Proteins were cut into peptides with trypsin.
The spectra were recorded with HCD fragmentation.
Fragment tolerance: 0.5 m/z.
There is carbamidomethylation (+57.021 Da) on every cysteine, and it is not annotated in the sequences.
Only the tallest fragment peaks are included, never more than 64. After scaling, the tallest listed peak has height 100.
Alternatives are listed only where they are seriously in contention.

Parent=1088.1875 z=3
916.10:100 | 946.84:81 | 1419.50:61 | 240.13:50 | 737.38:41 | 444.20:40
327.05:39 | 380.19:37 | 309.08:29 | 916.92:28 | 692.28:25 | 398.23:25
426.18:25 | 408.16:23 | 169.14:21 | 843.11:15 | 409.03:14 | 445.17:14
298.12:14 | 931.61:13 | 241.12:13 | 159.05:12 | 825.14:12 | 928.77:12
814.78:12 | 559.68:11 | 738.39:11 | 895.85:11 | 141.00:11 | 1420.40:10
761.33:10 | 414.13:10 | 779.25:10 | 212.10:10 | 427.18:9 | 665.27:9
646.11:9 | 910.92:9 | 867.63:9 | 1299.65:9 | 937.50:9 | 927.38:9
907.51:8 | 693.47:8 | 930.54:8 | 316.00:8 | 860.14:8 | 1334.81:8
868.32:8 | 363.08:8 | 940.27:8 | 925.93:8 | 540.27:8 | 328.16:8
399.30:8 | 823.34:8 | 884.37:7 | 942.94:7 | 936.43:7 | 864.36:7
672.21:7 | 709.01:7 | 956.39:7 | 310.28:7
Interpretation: [Gln->pyro-Glu]-QQSVPAASSYDSPMPPSMEDRAPLPPVPAEK, fairly confident
Calculated mass: 3261.5322 Da | Explained intensity: 51% | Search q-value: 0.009 | Measured neutral mass: 3261.541 Da | Residues whose order the peaks leave open: Q1-Q2, P5-A7, S8-M14, P16-L24, P25-V27, P28-K31
Assignments:
212.10,a(2)
240.13,b(2)
309.08,b(3)-H2O
327.05,b(3)
408.16,b(4)-H2O
426.18,b(4)
444.20,y(4)
445.17,y(4) 13C
665.27,b(7)
737.38,y(7)
738.39,y(7) 13C
867.63,y(16) 2+
916.10,y(17) 2+
930.54,y(9)-NH3
946.84,y(27) 3+
1299.65,y(24) 2+
1419.50,y(27) 2+